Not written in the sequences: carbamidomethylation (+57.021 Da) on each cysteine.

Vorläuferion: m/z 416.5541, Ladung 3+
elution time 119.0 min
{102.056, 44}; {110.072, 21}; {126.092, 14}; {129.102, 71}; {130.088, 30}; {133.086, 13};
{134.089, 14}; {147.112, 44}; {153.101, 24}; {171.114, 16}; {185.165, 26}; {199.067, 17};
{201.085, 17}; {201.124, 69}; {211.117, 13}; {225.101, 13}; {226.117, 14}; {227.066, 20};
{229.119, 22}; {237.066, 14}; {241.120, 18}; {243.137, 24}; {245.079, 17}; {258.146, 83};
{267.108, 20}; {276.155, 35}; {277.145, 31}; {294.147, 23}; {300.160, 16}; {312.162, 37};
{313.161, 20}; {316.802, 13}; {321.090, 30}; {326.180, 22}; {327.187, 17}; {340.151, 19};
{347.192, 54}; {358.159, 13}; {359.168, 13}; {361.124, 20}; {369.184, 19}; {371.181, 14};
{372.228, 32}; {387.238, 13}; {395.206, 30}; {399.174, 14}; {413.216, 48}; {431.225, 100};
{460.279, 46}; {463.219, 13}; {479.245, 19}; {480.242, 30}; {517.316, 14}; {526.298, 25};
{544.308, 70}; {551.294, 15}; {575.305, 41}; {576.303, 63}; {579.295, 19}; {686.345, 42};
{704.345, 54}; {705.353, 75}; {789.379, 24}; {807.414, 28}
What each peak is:
147.11: y1+
276.16: y2+
347.19: y3+
460.28: y4+
575.31: y5+
704.35: y6+
431.23: b5+
544.31: b6+
129.10: y1-H2O+
130.09: y1-NH3+
258.15: y2-H2O+
686.35: y6-H2O+
226.12: b3-NH3+
326.18: b4-H2O+
413.22: b5-H2O+
526.30: b6-H2O+
300.16: internal-DLA
340.15: internal-IED-H2O
358.16: internal-IED
102.06: imm E
Leading candidate: KGGTSIEDLAEK
Probability correct: 0.99
Chemical formula: C52H90N14O21; Cleavages seen: 7 of 11; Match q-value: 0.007; Neutral mass: 1246.640 Da; Residues the ladder does not order: K1-S5

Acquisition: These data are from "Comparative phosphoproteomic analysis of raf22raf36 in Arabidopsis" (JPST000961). Organism: Arabidopsis thaliana. The sample was digested using trypsin. The peptides were measured on TripleTOF 5600.